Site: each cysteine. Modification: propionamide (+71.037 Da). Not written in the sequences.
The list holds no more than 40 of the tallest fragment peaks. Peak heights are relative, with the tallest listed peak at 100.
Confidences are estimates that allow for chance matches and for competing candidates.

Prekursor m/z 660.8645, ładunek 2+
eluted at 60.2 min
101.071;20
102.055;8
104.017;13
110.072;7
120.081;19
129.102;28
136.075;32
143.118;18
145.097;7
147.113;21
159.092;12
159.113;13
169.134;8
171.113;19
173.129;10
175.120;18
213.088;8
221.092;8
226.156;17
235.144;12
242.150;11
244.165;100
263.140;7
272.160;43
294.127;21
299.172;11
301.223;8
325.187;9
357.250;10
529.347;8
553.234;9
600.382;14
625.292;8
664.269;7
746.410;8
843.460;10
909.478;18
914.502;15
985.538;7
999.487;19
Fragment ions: 147.113 (y1), 244.165 (y2), 357.250 (y3), 746.410 (y6), 909.478 (y7), 171.113 (b2), 129.102 (y1-18), 226.156 (y2-18), 143.118 (a2), 299.172 (int(GLQ)), 553.234 (int(YM(ox)EL)), 101.071 (immonium Q), 102.055 (immonium E), 136.075 (immonium Y)
Proposed peptides:
  LGLQYM(ox)ELIPK - 99%
Modifications: oxidation on M6
Error: -1.1 ppm
Bonds covered: 6 of 10
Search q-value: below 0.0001
Neutral mass: 1319.714 Da
Residues whose order the peaks leave open: L1-G2, L3-Q4, M6-L8

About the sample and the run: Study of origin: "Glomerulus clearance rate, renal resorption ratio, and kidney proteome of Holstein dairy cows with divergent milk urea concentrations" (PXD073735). Biological source: Bos taurus. Protease: trypsin. MS instrument: Q Exactive HF.